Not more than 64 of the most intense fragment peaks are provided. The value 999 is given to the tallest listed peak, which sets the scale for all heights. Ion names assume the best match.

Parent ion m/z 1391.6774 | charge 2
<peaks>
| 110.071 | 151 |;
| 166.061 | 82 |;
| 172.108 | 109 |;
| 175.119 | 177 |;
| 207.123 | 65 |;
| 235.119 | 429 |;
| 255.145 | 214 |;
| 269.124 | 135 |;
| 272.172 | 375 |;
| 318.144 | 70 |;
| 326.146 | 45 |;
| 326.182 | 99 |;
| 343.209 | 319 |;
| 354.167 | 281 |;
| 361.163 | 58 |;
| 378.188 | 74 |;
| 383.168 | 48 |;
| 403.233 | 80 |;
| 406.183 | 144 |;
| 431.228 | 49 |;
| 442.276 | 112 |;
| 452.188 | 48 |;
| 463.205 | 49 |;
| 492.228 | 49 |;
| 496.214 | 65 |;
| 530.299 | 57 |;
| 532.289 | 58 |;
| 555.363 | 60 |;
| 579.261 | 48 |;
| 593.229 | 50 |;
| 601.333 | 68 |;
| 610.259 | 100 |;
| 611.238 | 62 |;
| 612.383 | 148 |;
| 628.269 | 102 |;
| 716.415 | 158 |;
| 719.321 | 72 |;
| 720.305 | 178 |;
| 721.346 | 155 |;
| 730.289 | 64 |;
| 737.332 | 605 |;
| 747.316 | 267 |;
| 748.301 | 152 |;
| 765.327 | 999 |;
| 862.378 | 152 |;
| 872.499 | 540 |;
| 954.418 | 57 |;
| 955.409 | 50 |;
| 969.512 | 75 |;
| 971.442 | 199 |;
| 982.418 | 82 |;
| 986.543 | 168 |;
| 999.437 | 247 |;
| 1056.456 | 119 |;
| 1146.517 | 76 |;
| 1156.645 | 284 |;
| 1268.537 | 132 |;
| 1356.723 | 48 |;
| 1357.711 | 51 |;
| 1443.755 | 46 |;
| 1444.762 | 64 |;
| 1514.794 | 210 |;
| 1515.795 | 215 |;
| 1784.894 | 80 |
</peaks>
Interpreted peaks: 765.327 -> b9; 737.332 -> a9; 872.499 -> y8; 235.119 -> internal HP; 272.172 -> y2; 343.209 -> y3; 1156.645 -> y11; 747.316 -> b9-18; 999.437 -> b11; 1515.795 -> y15 M+1; 255.145 -> y2-17; 1514.794 -> y15; 971.442 -> a11; 175.119 -> y1; 986.543 -> y9; 748.301 -> b9-17; 862.378 -> b10; 110.071 -> imm(H); 612.383 -> y6; 406.183 -> internal PGNH; 269.124 -> internal PGN; 1268.537 -> b14; 1056.456 -> b12; 442.276 -> y4; 628.269 -> b8; 610.259 -> b8-18; 326.182 -> y3-17; 982.418 -> b11-17; 969.512 -> y9-17; 318.144 -> internal PYG; 601.333 -> internal PYGLVA; 496.214 -> b7-18; 207.123 -> internal HP-28; 1444.762 -> y14 M+1; 611.238 -> b8-17; 555.363 -> y5; 530.299 -> internal PYGLV; 431.228 -> internal PYGL; 1356.723 -> y13; 1443.755 -> y14; 326.146 -> internal GPGN
Putative peptide: TGSGGPGNHPHGPDASAEGLNPYGLVAPR
Confidence: 99%
Other candidates: none in contention
Elemental formula: C119H180N38O40
Calculated monoisotopic mass: 2781.3219 Da
Explained intensity: 79%
From protein: Fermitin family homolog 3 (FERMT3, Q86UX7)
Residues: 482-510
Organism: Homo sapiens
Order not shown by the fragments: T1-N8, P13-D14, A17-E18, G19-L20, P22-Y23

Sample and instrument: This one is from Homo sapiens. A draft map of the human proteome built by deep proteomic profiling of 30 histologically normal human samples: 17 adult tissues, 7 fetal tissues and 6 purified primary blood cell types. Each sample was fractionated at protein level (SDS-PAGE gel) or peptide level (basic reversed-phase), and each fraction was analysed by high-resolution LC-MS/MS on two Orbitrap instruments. Sample details: clinical group: histologically normal; time: adult; material: platelets; extract: basic reversed-phase peptide fractionation; method: basic reversed-phase fractionation, LTQ Orbitrap Velos; fraction: 10. Proteolysis: trypsin. How were the ions fragmented? By HCD.